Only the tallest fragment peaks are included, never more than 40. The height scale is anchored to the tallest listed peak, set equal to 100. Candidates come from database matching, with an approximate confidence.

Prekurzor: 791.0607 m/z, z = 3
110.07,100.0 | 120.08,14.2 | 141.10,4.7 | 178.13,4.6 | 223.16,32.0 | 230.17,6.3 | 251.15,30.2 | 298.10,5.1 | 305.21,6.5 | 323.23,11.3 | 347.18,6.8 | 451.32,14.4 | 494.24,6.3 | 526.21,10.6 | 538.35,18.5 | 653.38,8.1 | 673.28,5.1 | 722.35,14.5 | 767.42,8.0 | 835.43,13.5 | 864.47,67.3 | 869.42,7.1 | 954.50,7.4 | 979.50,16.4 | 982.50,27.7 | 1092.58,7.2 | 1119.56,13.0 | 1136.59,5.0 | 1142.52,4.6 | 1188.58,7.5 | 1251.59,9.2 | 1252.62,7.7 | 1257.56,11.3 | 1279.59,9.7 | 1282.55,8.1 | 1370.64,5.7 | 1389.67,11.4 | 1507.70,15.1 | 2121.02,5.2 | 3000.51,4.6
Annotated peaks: 110.07 -> imm H | 120.08 -> imm F | 223.16 -> a(2) | 251.15 -> b(2) | 298.10 -> HC[+57.0215] internal | 305.21 -> tag ion | 347.18 -> b(3)-H2O | 451.32 -> y(1) | 494.24 -> b(4) | 526.21 -> HC[+57.0215]ID internal | 538.35 -> y(2) | 653.38 -> y(3) | 722.35 -> b(6) | 767.42 -> y(4) | 835.43 -> b(7) | 864.47 -> y(5) | 954.50 -> a(8) | 979.50 -> y(6) | 982.50 -> b(8) | 1092.58 -> y(7) | 1119.56 -> b(9) | 1251.59 -> a(10) | 1252.62 -> y(8) | 1279.59 -> b(10) | 1389.67 -> y(9) | 1507.70 -> b(12) | 2121.02 -> y(15)
Match: HLNEIDLFHC[+57.0215]IDPNDSK[+304.2071]
Assignment confidence: high, 99%
Modifications: carbamidomethylation on C10 and a TMTpro tag on K17
Chemical formula: C97[13C]7H160N26[15N]2O33S
Calculated monoisotopic mass: 2370.1599 Da
Bonds covered: 13 of 16
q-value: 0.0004
From protein: Prostaglandin E synthase 3 (Ptges3, P83868)
Precursor neutral mass: 2370.160 Da

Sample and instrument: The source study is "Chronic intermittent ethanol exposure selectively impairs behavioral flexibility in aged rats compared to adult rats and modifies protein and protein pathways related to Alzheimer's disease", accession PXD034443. Sample organism: Rattus norvegicus. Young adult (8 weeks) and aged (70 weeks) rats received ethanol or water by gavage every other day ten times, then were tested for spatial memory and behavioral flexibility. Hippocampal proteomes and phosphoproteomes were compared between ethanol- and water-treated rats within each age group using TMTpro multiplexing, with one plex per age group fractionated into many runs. Recorded for this sample: material: hippocampus; time: young adult (8 weeks old at start); tmt mix: ethanol gavage and water gavage rats; fraction: 16. Protein cleavage by trypsin. MS used: Q Exactive HF.